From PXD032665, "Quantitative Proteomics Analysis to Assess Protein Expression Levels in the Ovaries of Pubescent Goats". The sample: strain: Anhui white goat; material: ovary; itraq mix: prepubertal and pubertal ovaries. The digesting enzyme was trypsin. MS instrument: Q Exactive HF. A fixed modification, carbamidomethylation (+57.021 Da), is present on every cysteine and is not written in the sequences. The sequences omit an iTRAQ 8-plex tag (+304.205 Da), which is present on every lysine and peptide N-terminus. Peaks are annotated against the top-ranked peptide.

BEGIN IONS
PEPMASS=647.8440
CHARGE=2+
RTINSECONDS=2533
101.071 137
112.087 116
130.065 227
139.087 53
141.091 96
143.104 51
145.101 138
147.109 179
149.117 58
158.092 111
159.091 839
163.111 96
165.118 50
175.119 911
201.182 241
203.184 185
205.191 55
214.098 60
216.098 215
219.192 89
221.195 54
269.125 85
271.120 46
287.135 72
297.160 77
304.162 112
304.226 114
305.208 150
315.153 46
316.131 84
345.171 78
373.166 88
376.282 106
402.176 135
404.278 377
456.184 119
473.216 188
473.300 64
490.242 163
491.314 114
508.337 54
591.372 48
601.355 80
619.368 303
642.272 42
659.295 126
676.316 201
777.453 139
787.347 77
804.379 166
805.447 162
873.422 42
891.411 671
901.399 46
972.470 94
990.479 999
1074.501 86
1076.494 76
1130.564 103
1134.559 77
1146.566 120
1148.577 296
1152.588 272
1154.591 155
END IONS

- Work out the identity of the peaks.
  175.119 (y1) | 304.162 (y2) | 490.242 (y3) | 676.316 (y4) | 804.379 (y5) | 891.411 (y6) | 404.278 (b1) | 491.314 (b2) | 619.368 (b3) | 805.447 (b4) | 158.092 (y1-NH3) | 287.135 (y2-NH3) | 473.216 (y3-NH3) | 659.295 (y4-NH3) | 787.347 (y5-NH3) | 473.300 (b2-H2O) | 601.355 (b3-H2O) | 376.282 (a1) | 591.372 (a3) | 777.453 (a4) | 216.098 (int(SQ)) | 316.131 (int(WE)) | 345.171 (int(WW-CO)) | 373.166 (int(WW)) | 402.176 (int(SQW)) | 101.071 (immonium Q) | 112.087 (immonium R-NH3) | 159.091 (immonium W)

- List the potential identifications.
    VSQWWER: firm, 99%

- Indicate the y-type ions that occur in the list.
  y1, y2, y3, y4, y5 and y6.

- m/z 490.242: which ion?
  m/z 490.242 corresponds to y3, i.e. the last 3 residues (WER), charge 1+.